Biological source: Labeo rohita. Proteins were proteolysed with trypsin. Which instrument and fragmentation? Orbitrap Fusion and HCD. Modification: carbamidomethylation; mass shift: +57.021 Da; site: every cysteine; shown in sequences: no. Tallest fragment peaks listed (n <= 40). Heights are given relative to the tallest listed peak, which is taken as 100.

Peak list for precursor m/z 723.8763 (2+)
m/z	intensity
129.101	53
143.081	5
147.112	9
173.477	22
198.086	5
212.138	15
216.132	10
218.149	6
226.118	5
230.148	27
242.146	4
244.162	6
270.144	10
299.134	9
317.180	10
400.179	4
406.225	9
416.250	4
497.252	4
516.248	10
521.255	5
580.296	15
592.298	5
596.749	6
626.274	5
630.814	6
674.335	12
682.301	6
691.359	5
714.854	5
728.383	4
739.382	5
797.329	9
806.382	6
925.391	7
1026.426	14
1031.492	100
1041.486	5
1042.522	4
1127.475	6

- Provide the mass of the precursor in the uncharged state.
  It comes to 1445.738 Da, via (m/z − 1.00728) × 2.

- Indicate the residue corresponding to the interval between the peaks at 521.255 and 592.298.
  The distance between the peaks is 71.043, which fits the residue mass of alanine (A), 71.037.

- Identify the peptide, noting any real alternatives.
  VSTKPQDVADSTAK, probability 0.99

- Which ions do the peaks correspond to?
  y1 147.112
y2 218.149
y4 406.225
y5 521.255
y6 592.298
y7 691.359
y8 806.382
y10 1031.492
y10 2+ 516.248
y11 2+ 580.296
y12 2+ 630.814
y13 2+ 674.335
b4 416.250
y1-H2O 129.101
b3-H2O 270.144
parent-H2O 2+ 714.854
internal TK-H2O 212.138
internal PQ 226.118
internal TK 230.148
internal STK 317.180
internal PQDVAD 626.274